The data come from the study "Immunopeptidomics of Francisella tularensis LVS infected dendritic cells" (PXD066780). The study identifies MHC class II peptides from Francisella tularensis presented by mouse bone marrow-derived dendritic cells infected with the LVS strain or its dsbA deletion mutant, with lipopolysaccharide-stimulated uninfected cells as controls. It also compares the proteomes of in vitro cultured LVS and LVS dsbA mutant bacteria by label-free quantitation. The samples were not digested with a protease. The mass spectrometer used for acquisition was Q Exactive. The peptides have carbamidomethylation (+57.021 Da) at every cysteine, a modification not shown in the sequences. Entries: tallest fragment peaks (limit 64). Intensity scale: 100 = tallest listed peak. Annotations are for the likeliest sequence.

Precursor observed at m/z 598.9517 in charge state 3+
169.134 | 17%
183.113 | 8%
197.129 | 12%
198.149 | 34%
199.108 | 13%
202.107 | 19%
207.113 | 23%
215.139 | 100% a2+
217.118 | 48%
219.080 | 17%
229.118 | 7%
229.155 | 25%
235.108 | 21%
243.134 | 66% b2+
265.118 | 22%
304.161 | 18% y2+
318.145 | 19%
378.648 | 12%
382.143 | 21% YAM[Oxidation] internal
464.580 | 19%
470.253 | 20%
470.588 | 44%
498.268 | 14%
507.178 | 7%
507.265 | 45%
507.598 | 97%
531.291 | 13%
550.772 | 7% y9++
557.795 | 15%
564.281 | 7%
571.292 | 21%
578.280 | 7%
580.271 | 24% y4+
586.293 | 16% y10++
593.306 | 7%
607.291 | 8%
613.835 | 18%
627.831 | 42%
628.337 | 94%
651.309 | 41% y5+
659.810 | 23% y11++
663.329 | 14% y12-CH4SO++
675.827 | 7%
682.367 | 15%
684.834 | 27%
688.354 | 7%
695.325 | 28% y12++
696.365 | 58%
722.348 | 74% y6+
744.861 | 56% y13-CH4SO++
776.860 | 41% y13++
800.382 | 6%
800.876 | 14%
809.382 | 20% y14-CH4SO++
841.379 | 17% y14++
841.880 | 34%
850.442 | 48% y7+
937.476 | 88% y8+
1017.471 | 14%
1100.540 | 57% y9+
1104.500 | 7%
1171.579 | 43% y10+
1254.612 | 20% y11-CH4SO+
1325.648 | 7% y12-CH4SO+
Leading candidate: IEYAM[Oxidation]AYSKAAFERE
Assignment confidence: high, 99%
Next best: none
PTMs: oxidation on M5; Elemental formula: C80H119N19O26S; Backbone bonds with an ion: 12 of 14; Protein match: Myeloid-derived growth factor (Mydgf, Q9CPT4); Position in protein: 110-124; Species: Mus musculus; Observed mass: 1793.833 Da; Order not fixed by the main ion series: F12-E13, R14-E15